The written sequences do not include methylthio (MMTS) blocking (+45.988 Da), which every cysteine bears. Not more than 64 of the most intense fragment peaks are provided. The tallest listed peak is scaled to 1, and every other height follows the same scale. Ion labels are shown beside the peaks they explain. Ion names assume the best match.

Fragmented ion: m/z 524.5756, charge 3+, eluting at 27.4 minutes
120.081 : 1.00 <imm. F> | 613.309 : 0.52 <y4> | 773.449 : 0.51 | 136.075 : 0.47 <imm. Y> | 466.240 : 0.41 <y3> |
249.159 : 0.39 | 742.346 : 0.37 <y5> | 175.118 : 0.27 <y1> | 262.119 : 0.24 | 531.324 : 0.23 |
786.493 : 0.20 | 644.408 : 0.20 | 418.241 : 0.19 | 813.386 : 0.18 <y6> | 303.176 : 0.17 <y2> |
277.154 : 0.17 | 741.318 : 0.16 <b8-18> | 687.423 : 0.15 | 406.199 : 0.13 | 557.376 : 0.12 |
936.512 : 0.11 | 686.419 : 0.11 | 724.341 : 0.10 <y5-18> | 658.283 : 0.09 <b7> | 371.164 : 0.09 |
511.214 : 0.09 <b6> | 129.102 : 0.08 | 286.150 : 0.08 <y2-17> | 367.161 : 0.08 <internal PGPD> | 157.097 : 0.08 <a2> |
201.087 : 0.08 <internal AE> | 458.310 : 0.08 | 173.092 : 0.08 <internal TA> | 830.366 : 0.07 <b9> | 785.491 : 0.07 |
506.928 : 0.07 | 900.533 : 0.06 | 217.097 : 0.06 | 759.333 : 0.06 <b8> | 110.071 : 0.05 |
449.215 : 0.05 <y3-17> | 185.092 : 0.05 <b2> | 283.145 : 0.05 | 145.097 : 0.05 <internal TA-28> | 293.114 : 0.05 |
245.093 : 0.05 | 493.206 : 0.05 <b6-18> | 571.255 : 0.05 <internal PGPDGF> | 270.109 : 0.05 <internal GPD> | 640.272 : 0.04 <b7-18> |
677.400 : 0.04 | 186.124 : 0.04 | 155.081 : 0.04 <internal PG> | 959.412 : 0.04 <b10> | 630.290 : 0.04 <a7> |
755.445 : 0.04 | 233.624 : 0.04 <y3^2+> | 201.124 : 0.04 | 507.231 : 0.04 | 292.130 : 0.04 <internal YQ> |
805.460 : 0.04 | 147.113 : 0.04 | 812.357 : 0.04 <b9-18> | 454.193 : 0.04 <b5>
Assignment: SPGPDGFTAEFYQR 0.99
Molecular formula: C71H98N18O23
Calculated mass: 1570.7052 Da
Precursor mass error: -0.2 ppm
Explained intensity: 57%
Bonds covered: 10 of 13
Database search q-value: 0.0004
Source protein: LINE-1 retrotransposable element ORF2 protein (O00370)

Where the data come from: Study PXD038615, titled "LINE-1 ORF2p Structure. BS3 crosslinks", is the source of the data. Taxon: Homo sapiens. Sample conditions: material: purified full-length ORF2p protein; treatment: BS3 cross-linker. Proteins were subjected to digestion with trypsin. Fragmentation was carried out by HCD, with Orbitrap Exploris 480 as the instrument.